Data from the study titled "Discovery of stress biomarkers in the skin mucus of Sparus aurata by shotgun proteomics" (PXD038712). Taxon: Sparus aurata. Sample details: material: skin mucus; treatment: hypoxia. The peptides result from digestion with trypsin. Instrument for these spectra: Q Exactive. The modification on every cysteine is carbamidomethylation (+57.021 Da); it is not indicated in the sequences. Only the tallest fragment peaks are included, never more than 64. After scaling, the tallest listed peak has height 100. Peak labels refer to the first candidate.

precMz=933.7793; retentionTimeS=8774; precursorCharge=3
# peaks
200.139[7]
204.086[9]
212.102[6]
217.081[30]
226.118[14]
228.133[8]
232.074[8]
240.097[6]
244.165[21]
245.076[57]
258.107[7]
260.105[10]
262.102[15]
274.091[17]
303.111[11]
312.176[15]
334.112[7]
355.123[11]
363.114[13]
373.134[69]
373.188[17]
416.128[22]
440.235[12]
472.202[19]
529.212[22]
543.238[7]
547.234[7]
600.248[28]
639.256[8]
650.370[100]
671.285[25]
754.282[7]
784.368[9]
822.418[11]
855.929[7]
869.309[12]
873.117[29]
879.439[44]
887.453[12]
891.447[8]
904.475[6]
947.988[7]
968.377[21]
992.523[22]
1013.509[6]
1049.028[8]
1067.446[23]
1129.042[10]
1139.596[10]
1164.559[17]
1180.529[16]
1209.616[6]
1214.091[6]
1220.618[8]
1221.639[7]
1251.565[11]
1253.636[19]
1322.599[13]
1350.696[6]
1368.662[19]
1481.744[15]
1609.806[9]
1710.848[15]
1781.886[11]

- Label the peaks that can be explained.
  y(2) = 312.18 | y(3) = 440.24 | y(5) = 650.37 | y(7) = 822.42 | y(8) = 879.44 | y(9) = 992.52 | y(10) = 1139.60 | y(11) = 1253.64 | y(12) = 1368.66 | y(13) = 1481.74 | y(14) = 1609.81 | y(15) = 1710.85 | y(15)²⁺ = 855.93 | y(16) = 1781.89 | y(16)²⁺ = 891.45 | y(17)²⁺ = 947.99 | y(18)²⁺ = 1013.51 | y(19)²⁺ = 1049.03 | y(20)²⁺ = 1129.04 | y(21)²⁺ = 1164.56 | y(22)²⁺ = 1214.09 | b(2) = 245.08 | b(3) = 373.13 | b(4) = 472.20 | b(5) = 543.24 | b(3)-H2O = 355.12 | a(2) = 217.08 | internal QV-CO = 200.14 | internal QV = 228.13 | internal AC = 232.07 | internal EQ-H2O = 240.10 | internal EQ = 258.11 | internal ACA = 303.11 | internal CAM = 363.11

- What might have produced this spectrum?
  DEQVACAMLATQLDNFLGGDPIQHR
Posterior probability: 99%